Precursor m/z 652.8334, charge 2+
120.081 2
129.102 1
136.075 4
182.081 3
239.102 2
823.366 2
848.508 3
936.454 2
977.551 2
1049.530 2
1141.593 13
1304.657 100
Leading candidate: [Gln->pyro-Glu]-QSEEARRLLGY
How sure: 90%
Mods: cyclisation to pyroglutamate on the N-terminus
Molecular formula: C56H89N17O19
Explained intensity: 88%
Fragment annotation: 1304.657 [prec], 136.075 [immonium Y], 848.508 [y7], 182.081 [y1], 239.102 [y2], 1049.530 [b9-17], 936.454 [b8-17], 823.366 [b7-17], 977.551 [y8]

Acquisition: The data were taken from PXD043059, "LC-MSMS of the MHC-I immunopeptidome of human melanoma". organism=Homo sapiens. Tissue or cell lysis in CHAPS buffer, MHC I immunoprecipitation with W6/32 antibody beads, acid elution, C18 stage-tip peptide isolation; nanoLC-MS/MS on Orbitrap (Q Exactive HF / HF-X), positive mode, data-dependent acquisition. The sample: extract: MHC class I immunoprecipitated peptides. No protease was used to prepare these peptides.